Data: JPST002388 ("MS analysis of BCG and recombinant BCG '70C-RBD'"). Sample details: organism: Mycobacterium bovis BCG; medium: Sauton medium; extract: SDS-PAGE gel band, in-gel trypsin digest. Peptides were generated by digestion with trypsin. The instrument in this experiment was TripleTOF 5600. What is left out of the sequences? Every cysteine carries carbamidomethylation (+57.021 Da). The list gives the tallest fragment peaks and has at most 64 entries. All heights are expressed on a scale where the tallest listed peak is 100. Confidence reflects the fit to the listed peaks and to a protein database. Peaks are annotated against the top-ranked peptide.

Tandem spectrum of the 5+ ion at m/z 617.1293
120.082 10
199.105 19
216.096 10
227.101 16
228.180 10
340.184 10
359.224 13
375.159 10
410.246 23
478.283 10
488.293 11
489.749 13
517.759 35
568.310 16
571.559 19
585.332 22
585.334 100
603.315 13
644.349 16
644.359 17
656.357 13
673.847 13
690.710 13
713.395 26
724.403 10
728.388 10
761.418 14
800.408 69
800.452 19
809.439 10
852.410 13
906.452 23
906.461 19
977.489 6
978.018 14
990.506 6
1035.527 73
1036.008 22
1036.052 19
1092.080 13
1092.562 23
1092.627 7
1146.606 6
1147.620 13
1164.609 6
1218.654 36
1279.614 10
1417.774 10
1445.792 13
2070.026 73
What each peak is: 585.334 = y5, 713.395 = y7, 410.246 = b4, 644.359 = b6, 906.461 = b8, 977.489 = b9, 517.759 = b10^2, 1147.620 = b11, 1218.654 = b12, 673.847 = b14^2, 1445.792 = b15, 978.018 = b20^2, 2070.026 = b21, 1035.527 = b21^2, 1092.080 = b22^2, 728.388 = b22^3, 761.418 = b23^3, 809.439 = b25^3, 568.310 = y5-17, 228.180 = a2, 1417.774 = a15, 227.101 = PE internal, 120.082 = F immonium
Possible sequences:
1) RVPGPHFDAGIAGAVLHSTADLVSGAPELAR | very strong
Modifications: none
Elemental formula: C136H217N41O41
Calculated mass: 3080.6156 Da
Mass error: -1.8 ppm
Matched intensity: 57%
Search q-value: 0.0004
Measured neutral mass: 3080.610 Da
Residues whose order the peaks leave open: R1-G4, P5-H6, F7-D8, G13-A14, L16-A20, P27-R31